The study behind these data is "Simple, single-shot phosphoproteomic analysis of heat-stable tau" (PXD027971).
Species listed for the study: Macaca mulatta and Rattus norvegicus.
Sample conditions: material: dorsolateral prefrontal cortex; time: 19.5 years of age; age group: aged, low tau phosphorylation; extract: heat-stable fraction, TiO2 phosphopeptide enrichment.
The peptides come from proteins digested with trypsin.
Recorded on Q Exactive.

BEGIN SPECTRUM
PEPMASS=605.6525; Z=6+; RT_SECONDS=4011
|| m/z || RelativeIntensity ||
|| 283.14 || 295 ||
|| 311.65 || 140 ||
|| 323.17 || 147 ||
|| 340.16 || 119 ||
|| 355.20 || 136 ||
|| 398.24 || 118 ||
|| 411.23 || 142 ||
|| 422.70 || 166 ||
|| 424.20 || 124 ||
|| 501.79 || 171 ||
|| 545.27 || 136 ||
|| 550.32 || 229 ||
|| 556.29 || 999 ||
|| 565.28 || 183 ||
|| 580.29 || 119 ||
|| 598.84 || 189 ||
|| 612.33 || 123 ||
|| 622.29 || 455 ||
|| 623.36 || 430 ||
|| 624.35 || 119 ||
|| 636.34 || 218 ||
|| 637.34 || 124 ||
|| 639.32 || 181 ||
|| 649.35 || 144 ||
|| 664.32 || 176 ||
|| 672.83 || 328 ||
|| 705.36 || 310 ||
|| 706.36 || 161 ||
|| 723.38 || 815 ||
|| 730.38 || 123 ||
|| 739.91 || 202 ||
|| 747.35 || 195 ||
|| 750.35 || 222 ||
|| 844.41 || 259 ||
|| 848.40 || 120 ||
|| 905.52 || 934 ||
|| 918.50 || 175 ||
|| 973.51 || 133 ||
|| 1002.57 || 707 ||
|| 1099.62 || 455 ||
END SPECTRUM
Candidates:
1. KPQGPQSPPGNAQGPPQQGGNKPQGPPPPGKPQGPPK, 90%
Modifications: none
Elemental formula: C159H250N50O48
Theoretical neutral mass: 3627.8659 Da
Precursor mass error: +1.5 ppm
Intensity explained: 58%
Species: Macaca mulatta
Order not shown by the fragments: K1-G4, P5-Q6, P8-A12, Q13-G14, P15-Q18, G19-K22, P23-G25, P29-Q33, G34-K37
Fragment ions: 283.14 int PQG, 323.17 int PPQ, 340.16 int PGNA, 398.24 y4, 411.23 b4, 501.79 y10(2+), 550.32 y11(2+), 580.29 b12(2+), 598.84 y12(2+), 612.33 y19(3+), 636.34 b6, 664.32 b14-NH3(2+), 672.83 b14(2+), 705.36 b7-H2O, 706.36 b7-NH3, 723.38 b7, 739.91 y15(2+), 905.52 y9, 973.51 y20-NH3(2+), 1002.57 y10, 1099.62 y11